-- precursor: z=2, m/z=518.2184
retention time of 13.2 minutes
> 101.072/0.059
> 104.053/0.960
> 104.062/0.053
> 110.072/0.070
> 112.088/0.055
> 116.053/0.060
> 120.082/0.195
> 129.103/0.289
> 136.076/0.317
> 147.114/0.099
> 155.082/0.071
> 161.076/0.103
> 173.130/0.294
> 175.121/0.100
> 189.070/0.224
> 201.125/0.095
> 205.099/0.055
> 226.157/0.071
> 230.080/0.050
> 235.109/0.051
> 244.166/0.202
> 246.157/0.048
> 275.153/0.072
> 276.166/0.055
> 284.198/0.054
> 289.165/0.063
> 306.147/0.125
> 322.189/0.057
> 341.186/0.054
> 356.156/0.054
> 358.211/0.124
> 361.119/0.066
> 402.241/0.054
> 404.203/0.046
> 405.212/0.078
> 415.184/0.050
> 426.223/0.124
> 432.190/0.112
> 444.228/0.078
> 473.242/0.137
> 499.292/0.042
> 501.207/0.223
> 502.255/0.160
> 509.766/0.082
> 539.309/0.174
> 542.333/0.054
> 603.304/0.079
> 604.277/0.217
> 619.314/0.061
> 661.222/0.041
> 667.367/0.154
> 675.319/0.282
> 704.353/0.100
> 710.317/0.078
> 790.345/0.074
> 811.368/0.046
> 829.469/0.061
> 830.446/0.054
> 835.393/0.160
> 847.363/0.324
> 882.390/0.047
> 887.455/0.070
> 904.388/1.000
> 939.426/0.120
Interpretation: MGGDAMDNPK
Probability: 99%
Could also be: -
PTMs: none; Theoretical neutral mass: 1034.4161 Da; Precursor error: +5.9 ppm; Share of listed intensity explained: 50%; Backbone bonds with an ion: 9 of 9; Source protein: Branched-chain amino acid ABC transporter substrate-binding protein (C3Y92_17500, A0A4P6HNV8)
Fragment matches:
imm(M) 104.05
y1-18 129.10
y1 147.11
a2 161.08
b2 189.07
y2-18 226.16
int(DN) 230.08
y2 244.17
y3-17 341.19
y3 358.21
b4 361.12
y8-18^2 415.18
y4 473.24
y5 604.28
y6 675.32
y7 790.35
y8 847.36
y9 904.39

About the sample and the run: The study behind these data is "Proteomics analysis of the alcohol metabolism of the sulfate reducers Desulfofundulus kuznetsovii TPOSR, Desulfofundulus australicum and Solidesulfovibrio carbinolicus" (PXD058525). Experimental condition: material: cells; genotype: wild type; treatment: electron donor: ethanol; dose: 20 mM; medium: sulfate basal medium with cobalt and vitamin B12; time: mid-exponential phase. The digest was prepared with trypsin. Fragmentation by HCD; spectra measured on Orbitrap Exploris 480.